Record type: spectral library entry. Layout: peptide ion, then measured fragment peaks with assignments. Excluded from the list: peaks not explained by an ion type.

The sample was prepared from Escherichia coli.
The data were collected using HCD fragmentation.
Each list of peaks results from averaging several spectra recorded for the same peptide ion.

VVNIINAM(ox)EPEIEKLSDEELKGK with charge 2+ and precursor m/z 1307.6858
102.055 21 immonium E
129.102 100 y1-H2O
130.086 23 y1-NH3
147.113 34 y1
171.150 79 a2
187.108 7 y2-NH3
199.145 38 b2
204.135 20 y2
299.171 8 int(INA)
313.188 44 b3
327.204 7 int(VNI)
332.231 13 y3
333.123 7 int(NAM(ox))
398.277 10 a4
426.271 14 b4
445.315 11 y4
807.932 34 y14²⁺
818.428 8 y7
863.445 12 y15-H2O²⁺
872.457 8 y15²⁺
905.458 22 y8
981.486 8 y17²⁺
1018.537 14 y9
Match confidence: 0.99

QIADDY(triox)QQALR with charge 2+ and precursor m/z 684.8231
136.074 33 immonium Y
175.117 40 y1
214.152 100 a2
224.137 17 b2-H2O
242.149 19 b2
288.201 18 y2
295.174 15 b3-H2O
296.159 18 b3-NH3
302.096 24 int(ADD)
313.186 13 b3
359.240 25 y3
487.295 35 y4
598.312 17 y5-NH3
615.353 33 y5
675.822 19 p-H2O²⁺
676.318 21 p-NH3²⁺
826.407 15 y6
941.419 19 y7
1127.479 14 y9
Match confidence: 0.99

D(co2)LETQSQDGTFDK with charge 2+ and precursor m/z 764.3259
120.081 16 immonium F
129.102 31 y1-H2O
130.086 13 y1-NH3
147.114 26 y1
244.130 37 y2-H2O
262.139 33 y2
326.172 7 int(LET-H2O)
344.183 9 int(LET)
409.206 22 y3
510.256 9 y4
554.750 8 y10-H2O²⁺
567.277 53 y5
682.304 38 y6
683.296 11 y6 13C
792.352 11 y7-H2O
793.330 19 y7-NH3
810.361 21 y7
897.396 100 y8
1007.442 10 y9-H2O
1008.419 26 y9-NH3
1025.451 20 y9
1108.500 10 y10-H2O
1126.507 61 y10
1255.552 11 y11
1256.535 11 y11 13C
Match confidence: 0.99

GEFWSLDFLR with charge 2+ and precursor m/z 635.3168
102.056 25 immonium E
120.081 100 immonium F
159.077 10 a2
159.092 24 immonium W
175.119 25 y1
187.072 20 b2
334.144 8 b3
435.271 14 y3
550.297 9 y4
663.384 6 y5
750.415 42 y6
936.497 26 y7
1083.562 11 y8
Match confidence: 0.99